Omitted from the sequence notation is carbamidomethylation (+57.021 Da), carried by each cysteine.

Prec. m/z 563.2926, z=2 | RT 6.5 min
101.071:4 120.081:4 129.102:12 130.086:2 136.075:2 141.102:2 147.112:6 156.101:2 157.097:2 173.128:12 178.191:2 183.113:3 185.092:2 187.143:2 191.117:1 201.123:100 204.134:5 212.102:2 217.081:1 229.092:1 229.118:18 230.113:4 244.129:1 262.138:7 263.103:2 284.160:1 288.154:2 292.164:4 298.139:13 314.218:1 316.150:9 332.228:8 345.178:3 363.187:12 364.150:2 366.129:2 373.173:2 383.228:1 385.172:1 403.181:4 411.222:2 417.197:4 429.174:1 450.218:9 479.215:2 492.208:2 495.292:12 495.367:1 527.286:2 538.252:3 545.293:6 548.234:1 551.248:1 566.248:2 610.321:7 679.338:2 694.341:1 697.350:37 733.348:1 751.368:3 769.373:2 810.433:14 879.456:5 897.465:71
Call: DISLSDYKGK
Confidence in the match: 99%
Elemental formula: C49H80N12O18; Precursor mass error: -0.6 ppm; Matched intensity: 75%; Backbone bonds with an ion: 8 of 9; Measured neutral mass: 1124.571 Da; Residues whose order the peaks leave open: D1-I2
Annotation: 147.112: y1, 204.134: y2, 332.228: y3, 495.292: y4, 610.321: y5, 697.350: y6, 810.433: y7, 897.465: y8, 229.118: b2, 316.150: b3, 129.102: y1-H2O, 130.086: y1-NH3, 314.218: y3-H2O, 679.338: y6-H2O, 879.456: y8-H2O, 298.139: b3-H2O, 411.222: b4-H2O, 201.123: a2, 288.154: a3, 292.164: int. YK, 366.129: int. SDY, 403.181: int. SLSD, 479.215: int. LSDY, 136.075: imm Y

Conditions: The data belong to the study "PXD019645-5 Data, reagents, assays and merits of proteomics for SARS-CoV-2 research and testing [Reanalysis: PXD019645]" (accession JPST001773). The protease here was trypsin. Instrument used: Orbitrap Fusion Lumos.